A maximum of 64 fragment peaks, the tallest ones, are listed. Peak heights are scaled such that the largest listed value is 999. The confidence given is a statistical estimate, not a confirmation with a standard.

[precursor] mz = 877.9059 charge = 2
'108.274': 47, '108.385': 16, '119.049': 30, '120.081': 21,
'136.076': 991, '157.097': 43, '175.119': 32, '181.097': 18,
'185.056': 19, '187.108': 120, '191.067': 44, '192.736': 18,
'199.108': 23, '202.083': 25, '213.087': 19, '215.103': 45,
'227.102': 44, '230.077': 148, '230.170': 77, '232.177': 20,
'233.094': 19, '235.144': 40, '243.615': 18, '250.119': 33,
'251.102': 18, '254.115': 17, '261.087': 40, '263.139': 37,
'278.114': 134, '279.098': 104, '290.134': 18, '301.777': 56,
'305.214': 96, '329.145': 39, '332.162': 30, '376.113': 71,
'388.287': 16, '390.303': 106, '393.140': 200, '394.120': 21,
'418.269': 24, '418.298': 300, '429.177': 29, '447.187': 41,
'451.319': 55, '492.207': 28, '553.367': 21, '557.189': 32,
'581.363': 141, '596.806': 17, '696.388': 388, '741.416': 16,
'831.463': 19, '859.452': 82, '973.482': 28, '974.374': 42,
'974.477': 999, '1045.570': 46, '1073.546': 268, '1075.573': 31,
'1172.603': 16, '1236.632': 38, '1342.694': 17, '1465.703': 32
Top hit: (tmtpro)-IYDYDVYNDVGD [confident, 99%]
PTMs: a TMTpro tag on the N-terminus
Elemental formula: C73[13C]7H112N14[15N]2O28
Calculated monoisotopic mass: 1753.8008 Da
Mass error: -2.0 ppm
Share of listed intensity explained: 80%
Bond coverage: 8 of 11
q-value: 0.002
Neutral mass: 1753.797 Da
Peptide ends: one end was not made by the enzyme
Residues the ladder does not order: Y7-D9, G11-D12
Peak labels: 191.067: y2, 290.134: y3, 418.298: b1, 581.363: b2, 696.388: b3, 859.452: b4, 974.477: b5, 1073.546: b6, 390.303: a1, 553.367: a2, 157.097: int. VG, 187.108: int. DV-CO, 202.083: int. ND-CO, 215.103: int. DV, 230.077: int. ND, 235.144: int. VY-CO, 250.119: int. YN-CO, 251.102: int. YD-CO, 263.139: int. VY, 278.114: int. YN, 279.098: int. YD, 329.145: int. NDV, 393.140: int. YND, 492.207: int. DVYN, 557.189: int. YDYD, 136.076: imm(Y), 305.214: whole tag

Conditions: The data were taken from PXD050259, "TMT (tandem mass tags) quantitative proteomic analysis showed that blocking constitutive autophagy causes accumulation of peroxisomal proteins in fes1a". The sample material stems from Arabidopsis thaliana. The study asks how autophagy contributes to acquired thermotolerance in Arabidopsis lacking the HSP70 co-chaperone FES1a. atg7 and atg7 fes1a seedlings were heat-acclimated, exposed to lethal heat stress and allowed to recover for 24 h, with unstressed seedlings as controls, in three biological replicates. Proteomes were compared by TMT quantitative proteomics. Sample conditions: material: seedlings; medium: MS solid medium. Protein cleavage by trypsin. Data were collected with HCD fragmentation on Q Exactive HF.